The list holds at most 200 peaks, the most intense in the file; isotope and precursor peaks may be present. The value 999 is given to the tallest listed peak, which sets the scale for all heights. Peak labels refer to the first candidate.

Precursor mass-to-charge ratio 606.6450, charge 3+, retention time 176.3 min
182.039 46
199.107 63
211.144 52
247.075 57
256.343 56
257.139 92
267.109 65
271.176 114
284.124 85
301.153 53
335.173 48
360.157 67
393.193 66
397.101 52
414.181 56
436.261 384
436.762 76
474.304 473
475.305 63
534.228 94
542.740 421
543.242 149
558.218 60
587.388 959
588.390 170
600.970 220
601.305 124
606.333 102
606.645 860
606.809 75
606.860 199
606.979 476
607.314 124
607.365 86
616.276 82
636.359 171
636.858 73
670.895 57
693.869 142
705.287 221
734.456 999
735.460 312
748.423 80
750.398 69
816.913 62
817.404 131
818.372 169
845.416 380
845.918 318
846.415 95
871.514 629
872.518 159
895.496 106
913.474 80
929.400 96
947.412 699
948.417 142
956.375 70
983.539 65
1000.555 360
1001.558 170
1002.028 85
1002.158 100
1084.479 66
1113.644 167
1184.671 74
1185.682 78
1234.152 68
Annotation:
y6	734.456
y5	587.388
precursor^3	606.645
b9	947.412
y7	871.514
precursor^3+i	606.979
y4	474.304
b10^2	542.740
y7^2	436.261
y15^2	845.416
y8	1000.555
y15^2+i	845.918
y6+i	735.460
b7	705.287
precursor-NH3^3	600.970
y11^2	636.359
y5+i	588.390
y8+i	1001.558
b8	818.372
y9	1113.644
y7+i	872.518
b10^2+i	543.242
b9+i	948.417
y12^2	693.869
precursor^3+2i	607.314
precursor-NH3^3+i	601.305
y2-NH3	271.176
b9-H2O	929.400
y15^2+2i	846.415
b10-NH3^2	534.228
b3-NH3	284.124
b11^2	616.276
y10+i	1185.682
y7^2+i	436.762
y10	1184.671
y11^2+i	636.858
b10	1084.479
internal EH	267.109
y8-NH3	983.539
y4+i	475.305
y14^2	816.913
internal DM	247.075
b4-H2O	414.181
b3	301.153
Leading candidate: KGDMDSALEHFISVLR
Chance of being right: 0.99
PTMs: none | Calculated monoisotopic mass: 1816.9142 Da | Precursor mass error: -0.5 ppm | Matched intensity: 85% | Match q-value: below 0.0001 | Protein: Thioredoxin (CT1215, Q8KD40) | Protein's organism: Chlorobaculum tepidum | Neutral mass: 1816.913 Da | Residues whose order the peaks leave open: S13-R16

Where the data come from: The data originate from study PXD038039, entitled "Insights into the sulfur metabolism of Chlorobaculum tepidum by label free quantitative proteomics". Sample organism: Chlorobaculum tepidum TLS. The sample: material: whole cell lysate; time: 40 hours post incubation. The enzyme used for digestion was trypsin. The peptide ions were fragmented by HCD.